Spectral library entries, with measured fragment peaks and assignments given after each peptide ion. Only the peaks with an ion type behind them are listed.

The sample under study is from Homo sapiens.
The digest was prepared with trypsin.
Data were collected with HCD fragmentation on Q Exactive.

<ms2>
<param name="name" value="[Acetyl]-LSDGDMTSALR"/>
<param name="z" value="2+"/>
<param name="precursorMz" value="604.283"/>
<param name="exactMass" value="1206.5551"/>
<m_z>128.107 175.119 215.139 225.123 243.134 271.176 288.203 340.151 358.161 415.183 793.383 850.405 965.432 1052.466</m_z>
<intensity>1.00 0.13 0.20 0.15 0.10 0.04 0.66 0.05 0.05 0.06 0.08 0.26 0.28 0.22</intensity>
<label>"a1" "y1" "a2" "b2-H2O" "b2" "y2-NH3" "y2" "b3-H2O" "b3" "b4" "y7" "y8" "y9" "y10"</label>
</ms2>
Confidence: good

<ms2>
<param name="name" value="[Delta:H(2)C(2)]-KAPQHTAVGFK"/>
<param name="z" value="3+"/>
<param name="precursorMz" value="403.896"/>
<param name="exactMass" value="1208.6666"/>
<m_z>110.072 120.081 129.103 130.087 147.113 155.118 226.120 226.155 336.678 345.191 351.203 371.705 372.197 434.240 451.269 521.307 622.355</m_z>
<intensity>1.00 0.57 0.99 0.67 0.57 0.25 0.15 0.12 0.17 0.16 0.20 0.10 0.16 0.24 0.19 0.16 0.14</intensity>
<label>"H immonium" "F immonium" "y1-H2O" "y1-NH3" "y1" "b1" "internal-PQ" "b2" "b6-NH3++" "b6++" "y3" "b7-H2O++" "b7-NH3++" "b4-NH3" "b4" "y5" "y6"</label>
</ms2>
Confidence: good

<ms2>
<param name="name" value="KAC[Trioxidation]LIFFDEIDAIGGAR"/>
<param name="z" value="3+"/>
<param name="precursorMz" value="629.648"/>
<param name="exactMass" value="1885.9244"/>
<m_z>102.055 120.081 158.093 175.119 200.139 217.082 242.149 245.076 263.101 286.152 303.178 343.174 351.133 360.199 392.146 410.170 436.224 464.218 473.283 544.321 549.308 577.303 659.349 724.369 772.427 1016.498</m_z>
<intensity>0.12 0.56 0.05 0.30 0.34 0.05 0.09 0.16 0.09 0.05 0.19 0.05 0.46 1.00 0.08 0.09 0.17 0.62 0.53 0.41 0.12 0.26 0.95 0.09 0.11 0.05</intensity>
<label>"E immonium" "F immonium" "y1-NH3" "y1" "b2" "internal-DE-CO" "internal-AIG" "internal-DE" "internal-FD" "y3-NH3" "y3" "y4-NH3" "b3" "y4" "internal-FDE" "internal-FFD" "b7++" "b4" "y5" "y6" "a5" "b5" "y7" "b6" "y8" "y10"</label>
</ms2>
Confidence: good